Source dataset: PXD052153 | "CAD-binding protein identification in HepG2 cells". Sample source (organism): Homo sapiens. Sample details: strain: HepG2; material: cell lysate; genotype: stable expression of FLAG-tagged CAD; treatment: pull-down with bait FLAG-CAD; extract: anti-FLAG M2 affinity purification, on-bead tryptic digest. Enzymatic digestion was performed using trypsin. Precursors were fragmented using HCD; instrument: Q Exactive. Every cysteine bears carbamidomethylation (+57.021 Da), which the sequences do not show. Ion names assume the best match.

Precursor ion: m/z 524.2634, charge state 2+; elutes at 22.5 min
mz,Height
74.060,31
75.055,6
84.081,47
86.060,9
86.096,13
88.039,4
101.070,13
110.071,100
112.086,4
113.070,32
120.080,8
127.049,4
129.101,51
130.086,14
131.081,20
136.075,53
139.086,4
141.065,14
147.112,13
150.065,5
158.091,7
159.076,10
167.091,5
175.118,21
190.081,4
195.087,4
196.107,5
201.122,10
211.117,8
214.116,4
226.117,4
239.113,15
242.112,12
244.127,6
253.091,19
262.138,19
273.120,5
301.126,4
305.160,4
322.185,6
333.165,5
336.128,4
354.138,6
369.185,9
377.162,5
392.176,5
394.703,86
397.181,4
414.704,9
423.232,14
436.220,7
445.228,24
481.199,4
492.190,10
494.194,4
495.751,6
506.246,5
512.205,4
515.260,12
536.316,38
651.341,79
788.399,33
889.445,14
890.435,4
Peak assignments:
* 175.118 = y_1
* 322.185 = y_2
* 423.232 = y_3
* 536.316 = y_4
* 651.341 = y_5
* 788.399 = y_6
* 394.703 = y_6^2
* 889.445 = y_7
* 445.228 = y_7^2
* 495.751 = y_8^2
* 159.076 = b_2
* 397.181 = b_4
* 512.205 = b_5
* 158.091 = y_1-NH3
* 305.160 = y_2-NH3
* 436.220 = y_7-H2O^2
* 141.065 = b_2-H2O
* 242.112 = b_3-H2O
* 494.194 = b_5-H2O
* 131.081 = a_2
* 369.185 = a_4
* 515.260 = precursor-H2O^2
* 211.117 = TH-CO internal
* 239.113 = TH internal
* 253.091 = HD internal
* 336.128 = THD-H2O internal
* 354.138 = THD internal
* 74.060 = imm T
* 86.096 = imm L/I
* 88.039 = imm D
* 110.071 = imm H
* 112.086 = imm R-NH3
* 120.080 = imm F
Potential peptides:
  GTTHDLTFR, probability 99%
PTMs: none | Theoretical neutral mass: 1046.5145 Da | Intensity explained: 63% | Source protein: Multifunctional protein CAD (CAD, P27708) | Protein positions: 923-931 | Organism: Homo sapiens